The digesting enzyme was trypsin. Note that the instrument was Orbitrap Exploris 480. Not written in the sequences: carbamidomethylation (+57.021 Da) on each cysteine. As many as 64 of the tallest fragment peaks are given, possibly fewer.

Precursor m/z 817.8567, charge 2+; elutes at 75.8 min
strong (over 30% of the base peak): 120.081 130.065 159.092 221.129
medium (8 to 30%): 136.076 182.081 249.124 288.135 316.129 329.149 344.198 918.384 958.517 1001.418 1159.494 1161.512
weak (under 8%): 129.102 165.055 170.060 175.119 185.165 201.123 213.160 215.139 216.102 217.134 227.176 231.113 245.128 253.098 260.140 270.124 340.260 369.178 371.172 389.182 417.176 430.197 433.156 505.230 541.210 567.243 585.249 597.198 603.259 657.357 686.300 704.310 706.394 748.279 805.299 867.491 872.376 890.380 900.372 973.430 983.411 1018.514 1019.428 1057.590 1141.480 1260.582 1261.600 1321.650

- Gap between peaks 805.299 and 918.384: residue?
  With a residue mass of 113.084, leucine or isoleucine (L/I) matches the gap of 113.085.

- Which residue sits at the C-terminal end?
  Y = tyrosine.

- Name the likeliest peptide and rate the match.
  1) WETSEDGLTWTFY: 99%

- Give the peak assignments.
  {"imm. F": 120.081, "imm. Y": 136.076, "imm. W": 159.092, "y1": 182.081, "internal-LT": 215.139, "internal-TF-CO": 221.129, "internal-TF-H2O": 231.113, "internal-TF": 249.124, "a2": 288.135, "b2": 316.129, "y2": 329.149, "a3": 389.182, "b3": 417.176, "y3": 430.197, "internal-TSED": 433.156, "b6": 748.279, "b7": 805.299, "b8-H2O": 900.372, "b8": 918.384, "b9-H2O": 1001.418, "b9": 1019.428}